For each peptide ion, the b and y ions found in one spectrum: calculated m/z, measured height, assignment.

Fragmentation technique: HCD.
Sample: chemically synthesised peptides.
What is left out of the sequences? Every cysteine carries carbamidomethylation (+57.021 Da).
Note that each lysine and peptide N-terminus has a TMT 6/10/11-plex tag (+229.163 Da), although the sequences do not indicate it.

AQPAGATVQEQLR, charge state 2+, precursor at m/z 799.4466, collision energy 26
175.119;13.0 [y1], 288.203;1.0 [y2], 301.207;30.0 [b1],
416.262;14.0 [y3], 429.266;100.0 [b2], 526.319;2.0 [b3],
545.304;2.0 [y4], 585.317;2.0 [y11^2], 597.356;6.0 [b4],
649.347;3.0 [y12^2], 654.377;2.0 [b5], 673.363;3.0 [y5],
725.414;4.0 [b6], 772.431;2.0 [y6], 873.479;3.0 [y7],
925.530;4.0 [b8], 944.516;2.0 [y8], 1053.589;2.0 [b9],
1072.575;2.0 [y10], 1169.627;26.0 [y11], 1182.632;3.0 [b10],
1297.686;4.0 [y12], 1310.690;1.0 [b11]

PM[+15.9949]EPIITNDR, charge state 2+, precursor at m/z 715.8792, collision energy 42
175.119;100.0 [y1], 290.146;8.0 [y2], 327.223;2.0 [b1],
404.189;11.0 [y3], 474.258;3.0 [b2], 505.237;9.0 [y4],
603.301;10.0 [b3], 618.321;7.0 [y5], 700.354;4.0 [b4],
731.405;3.0 [y6], 813.438;10.0 [b5], 828.457;54.0 [y7],
926.522;2.0 [b6], 957.500;9.0 [y8]

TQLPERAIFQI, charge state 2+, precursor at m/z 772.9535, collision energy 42
132.102;6.0 [y1], 260.160;6.0 [y2], 331.218;46.0 [b1],
407.229;3.0 [y3], 459.276;86.0 [b2], 477.782;30.0 [b6^2],
513.301;13.0 [b7^2], 569.843;8.0 [b8^2], 572.361;100.0 [b3],
643.377;9.0 [b9^2], 707.406;4.0 [b10^2], 747.451;15.0 [y6],
798.456;15.0 [b5], 876.494;2.0 [y7], 954.557;3.0 [b6],
973.547;28.0 [y8], 1086.631;8.0 [y9], 1214.689;8.0 [y10]

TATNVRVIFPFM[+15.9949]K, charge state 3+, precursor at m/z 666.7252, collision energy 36
331.218;50.0 [b1], 376.276;75.0 [y1], 384.220;25.0 [y4^2],
402.255;25.0 [b2], 436.761;100.0 [b6^2], 616.372;75.0 [b9^2],
617.346;75.0 [b4], 716.414;50.0 [b5], 738.432;25.0 [b11^2],
767.432;75.0 [y4], 914.501;25.0 [y5], 1231.736;25.0 [b9]

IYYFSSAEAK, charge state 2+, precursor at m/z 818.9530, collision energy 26
343.254;100.0 [b1], 376.276;34.0 [y1], 447.313;56.0 [y2],
506.318;57.0 [b2], 576.355;23.0 [y3], 647.393;20.0 [y4],
669.381;51.0 [b3], 734.425;27.0 [y5], 816.449;39.0 [b4],
821.457;53.0 [y6], 903.481;20.0 [b5], 968.525;52.0 [y7],
990.513;12.0 [b6], 1061.551;13.0 [b7], 1131.588;49.0 [y8],
1190.593;38.0 [b8], 1261.630;18.0 [b9], 1294.652;92.0 [y9]

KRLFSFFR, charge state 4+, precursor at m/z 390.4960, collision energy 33
175.119;66.1 [y1], 235.132;1.7 [y3^2], 248.515;30.5 [b2^3],
278.648;3.4 [y4^2], 286.209;1.7 [b3^3], 294.218;20.3 [b1^2],
322.187;83.1 [y2], 335.232;5.1 [b4^3], 372.268;6.8 [b2^2],
413.266;33.9 [b6^3], 428.810;3.4 [b3^2], 462.288;32.2 [b7^3],
469.256;69.5 [y3], 486.774;1.7 [y7^2], 502.344;5.1 [b4^2],
545.860;18.6 [b5^2], 556.288;100.0 [y4], 619.395;18.6 [b6^2],
703.356;23.7 [y5], 816.440;11.9 [y6]